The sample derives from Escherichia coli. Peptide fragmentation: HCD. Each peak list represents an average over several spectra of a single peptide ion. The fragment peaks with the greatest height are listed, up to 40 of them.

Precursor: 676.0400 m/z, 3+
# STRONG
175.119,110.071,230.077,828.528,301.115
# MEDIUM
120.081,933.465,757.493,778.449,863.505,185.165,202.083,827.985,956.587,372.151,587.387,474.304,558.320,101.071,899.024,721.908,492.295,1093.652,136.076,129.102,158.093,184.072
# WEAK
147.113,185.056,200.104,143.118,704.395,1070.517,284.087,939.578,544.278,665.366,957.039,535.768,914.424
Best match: NDAAVLLVDHQAGLLSLVR and a sodium ion in place of a proton (+21.982 Da), position not fixed by the fragments (very high)
Protein match: Probable hydrolase YcaC (ycaC, P21367); Protein positions: 11-29; Taxon: Escherichia coli
Annotation:
* 101.07 = Q immonium
* 110.07 = H immonium
* 158.09 = y1-NH3
* 175.12 = y1
* 200.10 = int. QA
* 202.08 = a2
* 230.08 = b2
* 284.09 = b3-NH3
* 301.12 = b3
* 372.15 = b4
* 474.30 = y4
* 535.77 = b10^2
* 587.39 = y5
* 665.37 = y12^2
* 721.91 = y13^2
* 757.49 = y7
* 778.45 = y14^2
* 827.99 = y15^2
* 828.53 = y8
* 863.51 = y16^2
* 899.02 = y17^2
* 933.47 = b9
* 956.59 = y9
* 1070.52 = b10
* 1093.65 = y10